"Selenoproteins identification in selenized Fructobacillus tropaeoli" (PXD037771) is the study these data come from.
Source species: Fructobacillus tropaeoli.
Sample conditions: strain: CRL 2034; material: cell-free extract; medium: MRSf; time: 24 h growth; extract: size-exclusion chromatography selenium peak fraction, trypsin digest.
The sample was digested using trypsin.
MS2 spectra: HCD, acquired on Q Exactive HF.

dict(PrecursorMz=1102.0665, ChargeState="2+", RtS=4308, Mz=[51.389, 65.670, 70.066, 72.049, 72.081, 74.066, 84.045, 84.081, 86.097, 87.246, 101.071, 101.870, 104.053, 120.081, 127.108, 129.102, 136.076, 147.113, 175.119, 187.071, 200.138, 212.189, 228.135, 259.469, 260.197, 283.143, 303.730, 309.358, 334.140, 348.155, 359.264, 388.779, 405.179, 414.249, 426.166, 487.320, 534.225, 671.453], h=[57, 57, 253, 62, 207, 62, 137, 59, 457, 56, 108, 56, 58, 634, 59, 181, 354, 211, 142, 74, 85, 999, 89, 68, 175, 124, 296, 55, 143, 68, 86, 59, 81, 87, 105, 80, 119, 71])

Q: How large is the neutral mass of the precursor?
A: 2202.118 Da [(m/z − 1.00728) × 2].

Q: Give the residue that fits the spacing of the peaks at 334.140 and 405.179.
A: Gap of 71.039 observed, consistent with residue mass 71.037 for alanine (A).

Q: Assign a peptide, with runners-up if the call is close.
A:
1) ADFAELAHYVNWDALQVLK, 0.99

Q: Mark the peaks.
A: 147.113 [y1 +K]; 260.197 [y2 +L]; 359.264 [y3 +V]; 487.320 [y4 +Q]; 671.453 [y6 +AL]; 187.071 [b2 +AD]; 334.140 [b3 +F]; 405.179 [b4 +A]; 534.225 [b5 +E]; 129.102 [y1-H2O]; 200.138 [internal-QV-CO]; 228.135 [internal-QV]; 348.155 [internal-FAE]; 72.081 [V immonium]; 84.045 [E-H2O immonium]; 84.081 [K-NH3 immonium]; 86.097 [L/I immonium]; 101.071 [Q immonium]; 120.081 [F immonium]; 136.076 [Y immonium]

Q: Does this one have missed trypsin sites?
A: Zero missed sites.